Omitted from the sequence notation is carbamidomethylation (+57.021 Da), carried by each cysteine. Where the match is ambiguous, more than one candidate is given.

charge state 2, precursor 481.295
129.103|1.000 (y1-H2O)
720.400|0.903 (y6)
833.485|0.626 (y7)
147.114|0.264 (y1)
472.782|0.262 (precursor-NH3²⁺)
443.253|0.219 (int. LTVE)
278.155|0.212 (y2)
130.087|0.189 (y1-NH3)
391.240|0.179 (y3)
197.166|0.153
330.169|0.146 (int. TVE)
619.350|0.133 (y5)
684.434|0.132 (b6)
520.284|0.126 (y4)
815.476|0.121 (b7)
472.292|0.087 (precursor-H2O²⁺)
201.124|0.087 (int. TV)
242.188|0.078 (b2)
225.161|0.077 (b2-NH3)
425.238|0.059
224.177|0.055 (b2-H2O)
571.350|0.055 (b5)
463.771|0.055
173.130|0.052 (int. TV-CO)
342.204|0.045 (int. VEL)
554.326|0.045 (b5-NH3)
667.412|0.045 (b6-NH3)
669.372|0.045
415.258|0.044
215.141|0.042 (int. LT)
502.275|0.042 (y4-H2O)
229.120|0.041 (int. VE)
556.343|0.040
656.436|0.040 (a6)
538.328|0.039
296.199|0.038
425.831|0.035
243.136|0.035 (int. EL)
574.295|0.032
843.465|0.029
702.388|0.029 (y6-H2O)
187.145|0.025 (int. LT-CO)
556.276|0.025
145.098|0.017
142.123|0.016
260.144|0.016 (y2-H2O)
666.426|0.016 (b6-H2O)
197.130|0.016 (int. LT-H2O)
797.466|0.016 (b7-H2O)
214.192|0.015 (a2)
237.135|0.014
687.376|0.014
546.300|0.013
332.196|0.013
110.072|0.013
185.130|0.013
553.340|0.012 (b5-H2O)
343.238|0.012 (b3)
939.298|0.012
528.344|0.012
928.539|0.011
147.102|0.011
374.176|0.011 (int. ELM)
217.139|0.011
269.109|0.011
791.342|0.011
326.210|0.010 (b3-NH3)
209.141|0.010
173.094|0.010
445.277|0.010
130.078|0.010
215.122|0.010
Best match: KLTVELMK
P(correct): 0.99
Chemical formula: C43H80N10O12S | Share of listed intensity explained: 87% | Bond coverage: 7 of 7 | From protein: Leucine-rich repeat and coiled-coil domain-containing protein 1 (LRRCC1, Q9C099) | Precursor neutral mass: 960.575 Da | Residues the ladder does not order: none

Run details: The material is from Homo sapiens. The proteins had been digested by trypsin. Method used for fragmentation: HCD.